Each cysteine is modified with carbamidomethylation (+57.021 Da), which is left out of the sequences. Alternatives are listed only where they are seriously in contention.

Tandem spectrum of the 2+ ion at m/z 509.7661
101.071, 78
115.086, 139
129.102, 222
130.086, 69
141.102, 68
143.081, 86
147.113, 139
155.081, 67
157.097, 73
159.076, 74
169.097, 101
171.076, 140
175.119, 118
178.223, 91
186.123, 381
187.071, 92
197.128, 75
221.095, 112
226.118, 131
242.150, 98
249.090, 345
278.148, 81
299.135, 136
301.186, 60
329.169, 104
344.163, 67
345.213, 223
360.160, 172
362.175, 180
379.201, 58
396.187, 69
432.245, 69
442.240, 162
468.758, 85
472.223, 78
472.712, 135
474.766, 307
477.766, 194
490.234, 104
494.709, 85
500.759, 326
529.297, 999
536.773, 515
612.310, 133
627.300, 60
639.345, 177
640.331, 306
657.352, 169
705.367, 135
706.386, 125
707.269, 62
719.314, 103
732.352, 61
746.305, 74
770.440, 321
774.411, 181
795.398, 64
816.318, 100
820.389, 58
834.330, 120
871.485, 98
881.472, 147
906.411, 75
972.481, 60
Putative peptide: M(+15.99)TIQPSPTK (confidence 0.99)
PTMs: oxidation on M1 | Monoisotopic mass: 1017.5165 Da | Mass error: +1.1 ppm | Cleavages seen: 7 of 8 | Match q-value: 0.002 | Protein: Interleukin-17 receptor E-like protein (IL17REL, Q6ZVW7) | Protein's organism: Homo sapiens | Precursor neutral mass: 1017.518 Da | Order not fixed by the main ion series: P7-T8
Fragment ions:
101.071, 78 [imm(Q)]
115.086, 139 [?]
129.102, 222 [y1-H2O]
130.086, 69 [y1-NH3]
141.102, 68 [?]
143.081, 86 [?]
147.113, 139 [y1]
155.081, 67 [?]
157.097, 73 [?]
159.076, 74 [?]
169.097, 101 [?]
171.076, 140 [?]
175.119, 118 [?]
178.223, 91 [?]
186.123, 381 [?]
187.071, 92 [?]
197.128, 75 [?]
221.095, 112 [a2]
226.118, 131 [?]
242.150, 98 [?]
249.090, 345 [b2]
278.148, 81 [?]
299.135, 136 [?]
301.186, 60 [?]
329.169, 104 [?]
344.163, 67 [b3-H2O]
345.213, 223 [y3]
360.160, 172 [?]
362.175, 180 [b3]
379.201, 58 [?]
396.187, 69 [?]
432.245, 69 [y4]
442.240, 162 [?]
468.758, 85 [?]
472.223, 78 [b4-H2O]
472.712, 135 [?]
474.766, 307 [?]
477.766, 194 [prec-CH4SO(2+)]
490.234, 104 [b4]
494.709, 85 [?]
500.759, 326 [prec-H2O(2+)]
529.297, 999 [y5]
536.773, 515 [?]
612.310, 133 [?]
627.300, 60 [?]
639.345, 177 [y6-H2O]
640.331, 306 [y6-NH3]
657.352, 169 [y6]
705.367, 135 [?]
706.386, 125 [?]
707.269, 62 [?]
719.314, 103 [?]
732.352, 61 [?]
746.305, 74 [?]
770.440, 321 [y7]
774.411, 181 [?]
795.398, 64 [?]
816.318, 100 [?]
820.389, 58 [?]
834.330, 120 [?]
871.485, 98 [y8]
881.472, 147 [?]
906.411, 75 [?]
972.481, 60 [?]

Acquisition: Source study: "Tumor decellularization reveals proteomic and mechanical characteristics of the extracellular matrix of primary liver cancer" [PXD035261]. The material is from Homo sapiens. Digestion protease: trypsin. Fragmentation was carried out by HCD, with Orbitrap Fusion Lumos as the instrument.